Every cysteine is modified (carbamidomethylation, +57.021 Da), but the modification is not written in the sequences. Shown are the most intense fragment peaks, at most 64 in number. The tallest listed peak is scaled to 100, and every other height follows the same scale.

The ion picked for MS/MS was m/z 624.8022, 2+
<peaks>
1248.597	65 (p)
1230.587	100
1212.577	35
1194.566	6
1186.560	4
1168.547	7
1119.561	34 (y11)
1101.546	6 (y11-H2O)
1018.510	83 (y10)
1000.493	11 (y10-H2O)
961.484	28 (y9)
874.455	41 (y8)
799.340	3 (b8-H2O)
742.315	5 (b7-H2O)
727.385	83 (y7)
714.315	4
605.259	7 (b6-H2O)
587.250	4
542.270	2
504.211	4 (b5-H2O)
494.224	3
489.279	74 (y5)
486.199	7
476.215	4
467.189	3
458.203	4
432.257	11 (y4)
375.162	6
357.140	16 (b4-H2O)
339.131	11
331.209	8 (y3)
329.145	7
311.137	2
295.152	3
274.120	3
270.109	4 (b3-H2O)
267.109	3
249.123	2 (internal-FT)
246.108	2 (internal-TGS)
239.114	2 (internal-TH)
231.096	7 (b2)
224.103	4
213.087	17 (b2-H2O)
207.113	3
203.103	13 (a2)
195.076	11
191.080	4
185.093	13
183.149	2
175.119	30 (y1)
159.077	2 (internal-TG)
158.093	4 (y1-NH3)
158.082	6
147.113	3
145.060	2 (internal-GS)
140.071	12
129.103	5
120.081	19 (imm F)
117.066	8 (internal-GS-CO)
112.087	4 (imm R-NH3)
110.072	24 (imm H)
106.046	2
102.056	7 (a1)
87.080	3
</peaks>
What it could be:
#1 ETGSFTHGTGVR	very high, 99%
Modifications: none
Elemental formula: C52H81N17O19
Protein: Nucleotidyltransferase (SRIMR7_00015, A0ABY3YRL9)
Precursor neutral mass: 1247.590 Da
Stretches of unproven order: T6-H7, G10-V11

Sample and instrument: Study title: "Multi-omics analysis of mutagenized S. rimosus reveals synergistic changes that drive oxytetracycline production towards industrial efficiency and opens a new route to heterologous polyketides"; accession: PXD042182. The material is from Streptomyces rimosus subsp. rimosus. Sample conditions: material: cells. Proteins were digested with trypsin. Recorded on Q Exactive HF. Peaks come from MaxQuant's processed lists, in which most multiply charged fragments are given as 1+.